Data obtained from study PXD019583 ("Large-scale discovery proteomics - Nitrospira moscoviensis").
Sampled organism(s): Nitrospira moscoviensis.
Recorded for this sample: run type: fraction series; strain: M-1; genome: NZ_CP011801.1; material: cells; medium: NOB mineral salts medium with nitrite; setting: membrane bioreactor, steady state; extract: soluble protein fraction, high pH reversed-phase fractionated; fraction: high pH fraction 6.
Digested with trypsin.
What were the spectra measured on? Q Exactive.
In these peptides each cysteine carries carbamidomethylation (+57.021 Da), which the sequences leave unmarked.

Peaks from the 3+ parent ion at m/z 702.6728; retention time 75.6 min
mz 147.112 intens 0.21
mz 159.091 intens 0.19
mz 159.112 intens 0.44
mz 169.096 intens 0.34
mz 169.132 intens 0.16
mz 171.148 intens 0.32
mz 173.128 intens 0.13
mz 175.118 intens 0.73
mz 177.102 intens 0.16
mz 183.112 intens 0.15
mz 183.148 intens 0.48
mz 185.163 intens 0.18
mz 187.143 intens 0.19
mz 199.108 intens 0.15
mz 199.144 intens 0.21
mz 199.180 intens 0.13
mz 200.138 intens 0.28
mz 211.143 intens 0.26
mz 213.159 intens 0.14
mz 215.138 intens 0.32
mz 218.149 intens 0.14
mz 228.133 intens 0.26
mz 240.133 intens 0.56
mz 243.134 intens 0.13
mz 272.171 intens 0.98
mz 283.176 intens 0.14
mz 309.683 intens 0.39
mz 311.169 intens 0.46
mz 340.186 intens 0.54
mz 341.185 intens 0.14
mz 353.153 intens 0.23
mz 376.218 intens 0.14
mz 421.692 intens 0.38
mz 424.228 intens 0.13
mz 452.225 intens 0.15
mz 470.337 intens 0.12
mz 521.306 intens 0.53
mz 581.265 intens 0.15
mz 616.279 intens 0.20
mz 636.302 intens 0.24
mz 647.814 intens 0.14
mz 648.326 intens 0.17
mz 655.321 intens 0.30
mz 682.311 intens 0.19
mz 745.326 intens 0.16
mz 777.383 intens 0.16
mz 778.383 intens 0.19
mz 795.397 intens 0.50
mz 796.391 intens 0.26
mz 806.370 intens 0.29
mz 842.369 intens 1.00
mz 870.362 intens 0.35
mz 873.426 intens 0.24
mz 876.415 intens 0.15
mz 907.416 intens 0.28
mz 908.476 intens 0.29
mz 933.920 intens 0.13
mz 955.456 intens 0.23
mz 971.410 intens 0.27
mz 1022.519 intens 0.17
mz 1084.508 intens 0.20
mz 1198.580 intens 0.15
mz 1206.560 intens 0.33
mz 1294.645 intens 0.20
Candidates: {"GASHVETLINLTSM(ox)MEASAK": "highly likely, 95%", "GASHVETLINLTSMM(ox)EASAK": "less likely, 5%"}
Same sequence; the site is what is uncertain.
Modifications: oxidation on M14; Error: -7.9 ppm; Share of listed intensity explained: 26%; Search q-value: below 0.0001; Source protein: Lipoprotein (NITMOv2_4118, A0A0K2GHS3); Residues: 37-56; Taxon: Nitrospira moscoviensis; Stretches of unproven order: G1-H4, S13-M14, M15-E16, A17-S18
Explained peaks, taking the likeliest candidate:
mz,ion
147.112,y(1)
200.138,y(2)-H2O
218.149,y(2)
353.153,b(4)
376.218,y(4)
424.228,a(5)
452.225,b(5)
581.265,b(6)
636.302,y(6)
647.814,y(12)-NH3(2+)
682.311,b(7)
777.383,b(8)-H2O
795.397,b(8)
806.370,y(8)-CH4SO
870.362,y(8)
907.416,y(9)-CH4SO
908.476,b(9)
971.410,y(9)
1022.519,b(10)
1084.508,y(10)